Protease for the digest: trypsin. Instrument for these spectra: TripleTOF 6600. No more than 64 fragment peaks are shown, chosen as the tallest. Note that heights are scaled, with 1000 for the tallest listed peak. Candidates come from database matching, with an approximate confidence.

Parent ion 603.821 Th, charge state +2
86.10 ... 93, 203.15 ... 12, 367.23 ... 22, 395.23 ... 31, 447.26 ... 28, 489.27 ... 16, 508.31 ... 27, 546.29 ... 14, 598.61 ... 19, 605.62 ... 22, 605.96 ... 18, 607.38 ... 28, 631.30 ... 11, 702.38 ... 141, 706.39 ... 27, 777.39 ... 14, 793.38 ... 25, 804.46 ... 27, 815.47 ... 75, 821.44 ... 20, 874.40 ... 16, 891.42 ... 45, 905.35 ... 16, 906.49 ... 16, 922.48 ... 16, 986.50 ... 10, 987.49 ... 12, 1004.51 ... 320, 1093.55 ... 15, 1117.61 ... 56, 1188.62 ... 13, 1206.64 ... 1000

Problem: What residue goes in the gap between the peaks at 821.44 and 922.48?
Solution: The separation is 101.04, consistent with threonine (T) at residue mass 101.05.

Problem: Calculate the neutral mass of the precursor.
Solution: The expression (m/z − 1.00728) × 2 evaluates to 1205.627 Da.

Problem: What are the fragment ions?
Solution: 821.44 y7 | 922.48 y8 | 1093.55 y10 | 891.42 b8 | 1004.51 b9 | 1117.61 b10 | 874.40 b8-NH3 | 986.50 b9-H2O | 987.49 b9-NH3 | 1206.64 prec | 86.10 Imm-L/I

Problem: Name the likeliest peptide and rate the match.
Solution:
  LGNTDFKDLIA (firm)

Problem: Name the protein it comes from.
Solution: dTDP-glucose 4,6-dehydratase (rfbB, C3K5U6), residues 350 to 360.

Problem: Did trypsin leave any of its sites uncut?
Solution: No cut occurred after K7, so the count is 1.

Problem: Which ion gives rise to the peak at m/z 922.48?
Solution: At m/z 922.48: y8, corresponding to the last 8 residues (TDFKDLIA), charge 1+.

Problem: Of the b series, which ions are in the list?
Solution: b8, b9 and b10.